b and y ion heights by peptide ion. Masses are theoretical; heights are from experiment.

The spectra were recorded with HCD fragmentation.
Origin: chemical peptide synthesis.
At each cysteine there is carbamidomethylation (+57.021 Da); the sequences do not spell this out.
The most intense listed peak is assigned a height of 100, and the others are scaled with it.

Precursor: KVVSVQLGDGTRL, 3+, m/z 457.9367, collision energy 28
132.10 2 y1
228.17 2 b2
281.15 2 y5²⁺
288.20 2 y2
309.66 2 y6²⁺
321.20 18 b6²⁺
327.24 8 b3
366.21 7 y7²⁺
377.74 2 b7²⁺
389.25 3 y3
414.27 12 b4
430.24 2 y8²⁺
446.27 40 y4
513.34 41 b5
561.30 29 y5
618.32 100 y6
641.40 51 b6
731.40 36 y7
754.48 3 b7
859.46 1 y8

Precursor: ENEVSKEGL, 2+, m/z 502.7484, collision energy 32
132.10 13 y1
189.12 9 y2
244.09 14 b2
318.17 4 y3
373.14 10 b3
446.26 19 y4
533.29 100 y5
559.24 1 b5
632.36 32 y6
761.40 17 y7
873.39 2 b8
875.45 2 y8

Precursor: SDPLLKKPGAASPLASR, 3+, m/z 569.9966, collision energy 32
175.12 6 y1
203.07 22 b2
272.17 36 y5²⁺
300.12 17 b3
315.68 8 y6²⁺
333.19 11 y3
413.20 11 b4
446.27 14 y4
463.76 22 y10²⁺
526.29 8 b5
527.80 36 y11²⁺
543.32 81 y5
591.85 31 y12²⁺
630.36 33 y6
648.39 67 y13²⁺
701.39 19 y7
704.94 33 y14²⁺
753.46 61 y15²⁺
772.43 6 y8
829.45 11 y9
926.51 100 y10
1054.60 8 y11

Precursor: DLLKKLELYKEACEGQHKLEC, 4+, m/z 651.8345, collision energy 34
179.05 100 y1
229.12 37 b2
308.09 5 y2
342.20 6 b3
343.67 8 y5²⁺
421.18 2 y3
436.21 8 y7²⁺
470.30 1 b4
477.31 1 b8²⁺
496.89 2 y12³⁺
549.27 10 y4
551.24 2 y13³⁺
558.84 1 b9²⁺
580.74 3 y9²⁺
588.94 2 y14³⁺
597.65 2 b15³⁺
598.39 3 b5
616.26 6 y10²⁺
622.88 2 b10²⁺
640.34 2 b16³⁺
669.65 2 y16³⁺
680.78 9 y11²⁺
686.02 1 b17³⁺
686.33 15 y5
711.48 3 b6
712.35 7 y17³⁺
722.92 3 b12²⁺
728.72 5 b18³⁺
744.83 11 y12²⁺
755.05 9 y18³⁺
766.42 4 b19³⁺
792.74 6 y19³⁺
809.43 6 b20³⁺
826.36 6 y13²⁺
840.52 4 b7
867.46 2 b14²⁺
871.41 5 y7
960.00 2 b16²⁺
1003.97 4 y16²⁺
1116.67 2 b9

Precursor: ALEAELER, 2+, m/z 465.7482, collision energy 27
175.12 9 y1
185.13 52 b2
304.16 12 y2
314.17 11 b3
373.69 1 y6²⁺
385.21 2 b4
417.25 16 y3
430.23 5 y7²⁺
546.29 20 y4
617.33 59 y5
746.37 100 y6
859.45 2 y7

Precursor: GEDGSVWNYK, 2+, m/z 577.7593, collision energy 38
147.11 41 y1
187.07 100 b2
302.10 12 b3
310.18 76 y2
424.22 76 y3
610.30 91 y4
709.37 25 y5
796.40 12 y6
853.42 27 y7
968.45 34 y8

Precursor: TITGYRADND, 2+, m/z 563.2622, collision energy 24
134.04 3 y1
215.14 39 b2
248.09 2 y2
316.19 7 b3
373.21 4 b4
439.72 1 b8²⁺
456.20 13 y8²⁺
512.74 2 y9²⁺
590.25 2 y5
692.37 1 b6
753.32 4 y6
810.34 16 y7
878.44 4 b8
911.39 100 y8

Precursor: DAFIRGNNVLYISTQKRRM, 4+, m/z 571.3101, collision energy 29
150.06 5 y1
187.07 10 b2
334.14 4 b3
394.89 3 y9³⁺
432.58 2 y10³⁺
444.72 12 b8²⁺
453.75 9 y7²⁺
494.25 8 b9²⁺
510.29 23 y8²⁺
591.82 87 y9²⁺
612.67 7 y15³⁺
648.37 100 y10²⁺
650.37 28 y16³⁺
697.90 4 y11²⁺
699.39 59 y17³⁺
723.07 1 y18³⁺
754.92 1 y12²⁺
774.39 3 b7
888.43 19 b8
987.50 8 b9
1100.58 2 b10

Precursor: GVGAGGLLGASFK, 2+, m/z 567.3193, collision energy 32
147.11 11 y1
157.10 76 b2
214.12 100 b3
285.16 20 b4
294.18 14 y2
342.18 4 b5
381.21 30 y3
399.20 2 b6
452.25 14 y4
460.76 1 y10²⁺
489.27 1 y11²⁺
509.27 79 y5
512.28 2 b7
622.36 59 y6
735.44 14 y7
792.46 26 y8
849.48 99 y9
920.52 16 y10
977.54 90 y11

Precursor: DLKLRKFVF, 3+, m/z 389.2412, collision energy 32
166.09 100 y1
229.12 5 b2
265.15 7 y2
377.75 7 b6²⁺
405.26 12 y6²⁺
451.28 20 b7²⁺
469.30 56 y7²⁺
470.30 7 b4
500.82 13 b8²⁺
525.84 9 y8²⁺
540.32 1 y4
626.40 2 b5
696.42 3 y5
754.49 3 b6
809.50 7 y6
901.56 4 b7
937.60 1 y7

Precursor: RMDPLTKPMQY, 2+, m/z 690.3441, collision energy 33
182.08 32 y1
288.15 2 b2
310.14 15 y2
403.18 100 b3
441.18 5 y3
470.26 10 b8²⁺
535.78 4 b9²⁺
538.23 25 y4
599.81 3 b10²⁺
613.31 16 b5
666.33 8 y5
714.36 20 b6
767.38 3 y6
842.46 59 b7
977.51 25 y8
1070.55 9 b9

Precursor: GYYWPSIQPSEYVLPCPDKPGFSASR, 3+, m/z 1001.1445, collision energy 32
175.12 12 y1
221.09 30 b2
384.16 59 b3
420.22 7 y4
531.27 7 y10²⁺
567.29 2 y5
570.23 19 b4
611.29 5 y11²⁺
624.31 4 y6
659.81 19 y12²⁺
716.36 12 y13²⁺
721.36 49 y7
847.42 3 y15²⁺
849.46 56 y8
867.40 2 b7
911.94 3 y16²⁺
1003.99 50 y18²⁺
1061.54 31 y10
1068.01 7 y19²⁺
1124.56 5 y20²⁺
1168.07 11 y21²⁺
1189.56 3 b20²⁺
1216.60 61 y22²⁺
1221.57 8 y11
1291.61 3 b22²⁺
1309.64 6 y23²⁺
1318.62 100 y12
1431.70 26 y13
1530.77 9 y14